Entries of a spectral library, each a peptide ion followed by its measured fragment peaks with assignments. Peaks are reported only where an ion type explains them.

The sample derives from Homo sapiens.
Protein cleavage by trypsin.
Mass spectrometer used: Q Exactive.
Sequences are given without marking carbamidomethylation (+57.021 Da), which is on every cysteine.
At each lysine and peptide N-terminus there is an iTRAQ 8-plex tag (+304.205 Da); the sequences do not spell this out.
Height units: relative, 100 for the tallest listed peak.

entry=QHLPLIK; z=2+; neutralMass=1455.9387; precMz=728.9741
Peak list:
110.072 -> 100.0 "imm. H"
305.209 -> 20.5 "whole tag"
433.268 -> 45.8 "b1"
451.315 -> 38.5 "y1"
542.333 -> 18.0 "a2"
570.326 -> 44.2 "b2"
655.418 -> 14.2 "a3"
683.411 -> 27.4 "b3"
774.536 -> 30.2 "y4"
$$$$
How sure: strong

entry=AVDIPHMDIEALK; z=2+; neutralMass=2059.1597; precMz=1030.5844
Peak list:
110.072 -> 39.6 "imm. H"
305.209 -> 14.9 "whole tag"
376.246 -> 38.6 "b1"
451.316 -> 28.8 "y1"
475.315 -> 11.8 "b2"
481.185 -> 7.6 "int PHMD"
564.398 -> 7.7 "y2"
590.342 -> 100.0 "b3"
635.435 -> 6.4 "y3"
703.427 -> 21.2 "b4"
713.370 -> 7.8 "b10²⁺"
1357.738 -> 10.2 "y9"
$$$$
How sure: very strong

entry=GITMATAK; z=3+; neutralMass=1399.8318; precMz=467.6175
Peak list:
104.053 -> 45.0 "imm. M"
155.082 -> 13.8 "int AT-H2O"
173.092 -> 8.9 "int AT"
305.209 -> 17.0 "whole tag"
362.231 -> 100.0 "b1"
447.321 -> 33.2 "a2"
451.315 -> 65.6 "y1"
475.315 -> 57.9 "b2"
522.353 -> 30.2 "y2"
548.370 -> 8.0 "a3"
558.352 -> 60.6 "b3-H2O"
576.363 -> 56.4 "b3"
623.400 -> 15.5 "y3"
676.428 -> 9.5 "y4-H2O"
689.391 -> 8.5 "b4-H2O"
707.405 -> 21.4 "b4"
778.443 -> 9.1 "b5"
$$$$
How sure: very strong